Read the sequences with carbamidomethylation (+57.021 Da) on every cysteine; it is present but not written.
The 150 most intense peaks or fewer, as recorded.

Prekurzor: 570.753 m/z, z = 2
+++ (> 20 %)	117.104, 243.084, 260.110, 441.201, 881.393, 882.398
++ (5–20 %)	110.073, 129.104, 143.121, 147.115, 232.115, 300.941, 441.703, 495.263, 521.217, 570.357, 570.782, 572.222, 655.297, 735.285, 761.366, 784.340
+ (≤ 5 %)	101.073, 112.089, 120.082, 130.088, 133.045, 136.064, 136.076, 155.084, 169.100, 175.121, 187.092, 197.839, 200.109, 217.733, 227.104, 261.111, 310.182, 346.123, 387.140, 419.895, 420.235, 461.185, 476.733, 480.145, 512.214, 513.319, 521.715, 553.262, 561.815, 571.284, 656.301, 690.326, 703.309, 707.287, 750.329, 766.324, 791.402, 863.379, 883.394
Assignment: VCPECGQYK (confidence 0.99)
Modified residues: only the fixed ones
Chemical formula: C47H73N13O16S2
Matched intensity: 67%
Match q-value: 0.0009
From protein: Large ribosomal subunit protein bL32 (rpmF, A0A1D2KPS4)
Position in protein: 42-50
Matched peaks: 881.393: y7, 882.398: y7 iso1, 441.201: y7++, 260.110: b2, 232.115: a2, 129.104: y1-H2O, 655.297: y5, 521.217: y8++, 441.703: y7++ iso1, 495.263: y4, 147.115: y1, 784.340: y6, 735.285: internal PECGQY, 572.222: internal PECGQ, 521.715: y8++ iso1, 101.073: imm Q, 387.140: internal CPE, 130.088: y1-NH3, 883.394: y7 iso2, 136.076: imm Y, 133.045: imm C(cam), 656.301: y5 iso1, 766.324: y6-H2O, 346.123: internal CGQ, 863.379: y7-H2O, 227.104: internal PE, 512.214: y8-H2O++, 261.111: b2 iso1, 310.182: y2

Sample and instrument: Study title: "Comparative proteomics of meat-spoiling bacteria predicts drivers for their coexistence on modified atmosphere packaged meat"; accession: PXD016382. Conditions of this sample: material: bacterial cells; medium: meat simulation medium; time: exponential growth phase. The proteins underwent trypsin digestion. Data were collected with HCD fragmentation on Q Exactive HF-X.